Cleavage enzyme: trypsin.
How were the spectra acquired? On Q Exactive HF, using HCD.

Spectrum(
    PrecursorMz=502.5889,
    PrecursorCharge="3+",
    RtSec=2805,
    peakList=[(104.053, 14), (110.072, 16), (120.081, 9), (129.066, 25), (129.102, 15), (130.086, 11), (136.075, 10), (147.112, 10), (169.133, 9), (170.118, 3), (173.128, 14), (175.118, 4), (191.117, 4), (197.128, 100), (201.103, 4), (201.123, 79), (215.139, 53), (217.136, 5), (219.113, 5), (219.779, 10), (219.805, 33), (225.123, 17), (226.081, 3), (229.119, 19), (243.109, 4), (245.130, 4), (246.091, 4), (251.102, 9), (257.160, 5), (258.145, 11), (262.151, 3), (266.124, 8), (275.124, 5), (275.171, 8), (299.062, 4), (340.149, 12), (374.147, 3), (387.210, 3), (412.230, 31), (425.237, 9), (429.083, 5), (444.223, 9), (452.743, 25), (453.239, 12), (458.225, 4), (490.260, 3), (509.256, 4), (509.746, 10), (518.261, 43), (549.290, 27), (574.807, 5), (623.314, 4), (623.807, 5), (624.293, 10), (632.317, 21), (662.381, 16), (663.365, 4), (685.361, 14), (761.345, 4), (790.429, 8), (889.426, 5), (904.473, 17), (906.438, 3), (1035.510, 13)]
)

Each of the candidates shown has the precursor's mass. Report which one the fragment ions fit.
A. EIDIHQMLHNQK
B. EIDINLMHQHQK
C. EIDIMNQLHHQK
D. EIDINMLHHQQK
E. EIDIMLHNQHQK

C.

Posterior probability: 0.99
Assignments: y1 at 147.112, y2 at 275.171, y3 at 412.230, y4 at 549.290, y5 at 662.381, y6 at 790.429, y7 at 904.473, y7(2+) at 452.743, y8 at 1035.510, y8(2+) at 518.261, y9(2+) at 574.807, y10(2+) at 632.317, y1-H2O at 129.102, y1-NH3 at 130.086, y2-H2O at 257.160, y2-NH3 at 258.145, y6-NH3(2+) at 387.210, y7-NH3(2+) at 444.223, y8-NH3(2+) at 509.746, y10-H2O(2+) at 623.314, y10-NH3(2+) at 623.807, b2-H2O at 225.123, b3-H2O at 340.149, b4-H2O at 453.239, a2 at 215.139, int(ID-CO) at 201.123, int(IM-CO) at 217.136, int(ID) at 229.119, int(NQ) at 243.109, int(IM) at 245.130, int(MN) at 246.091, int(HQ) at 266.124, int(HH) at 275.124, int(MNQ) at 374.147, immonium M at 104.053, immonium H at 110.072